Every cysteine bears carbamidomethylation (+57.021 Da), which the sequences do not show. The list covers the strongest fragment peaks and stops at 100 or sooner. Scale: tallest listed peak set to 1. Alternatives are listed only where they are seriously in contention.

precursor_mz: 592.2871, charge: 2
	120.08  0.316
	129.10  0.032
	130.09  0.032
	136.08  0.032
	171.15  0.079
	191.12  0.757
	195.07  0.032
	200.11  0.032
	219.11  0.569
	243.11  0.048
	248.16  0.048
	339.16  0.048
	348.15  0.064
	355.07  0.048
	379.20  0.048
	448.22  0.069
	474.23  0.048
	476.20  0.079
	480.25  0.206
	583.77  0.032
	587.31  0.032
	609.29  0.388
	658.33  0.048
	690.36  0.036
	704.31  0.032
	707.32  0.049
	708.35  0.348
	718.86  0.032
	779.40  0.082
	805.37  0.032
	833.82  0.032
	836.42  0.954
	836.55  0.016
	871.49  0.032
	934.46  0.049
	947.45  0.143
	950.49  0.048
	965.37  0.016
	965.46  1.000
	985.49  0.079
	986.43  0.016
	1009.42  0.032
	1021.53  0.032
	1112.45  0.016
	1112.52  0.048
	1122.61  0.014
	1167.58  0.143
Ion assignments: y_9 (965.46); y_8 (836.42); a_2 (191.12); b_2 (219.11); y_5 (609.29); y_6 (708.35); imm F (120.08); y_4 (480.25); y_9-H2O (947.45); y_7 (779.40); b_3 (348.15); y_2 (248.16); y_3 (379.20); y_9-H2O++ (474.23); y_10 (1112.52); y_6-H2O (690.36); prec-NH3++ (583.77); b_8 (805.37)
Proposed peptide: AFEGAVETMTK
Estimated probability: 0.99
Runners-up: n/a
Modified residues: none | Precursor mass error: +0.5 ppm | Explained intensity: 80% | Backbone bonds with an ion: 9 of 10

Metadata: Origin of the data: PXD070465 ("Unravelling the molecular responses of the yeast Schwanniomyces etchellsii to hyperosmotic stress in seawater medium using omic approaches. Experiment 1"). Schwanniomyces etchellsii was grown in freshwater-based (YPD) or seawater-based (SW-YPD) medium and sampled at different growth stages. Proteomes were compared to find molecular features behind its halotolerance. Conditions of this sample: organism: Schwanniomyces etchellsii; strain: CECT 11406; material: yeast cells. Proteolysis: trypsin. Spectrometer: TripleTOF 6600+.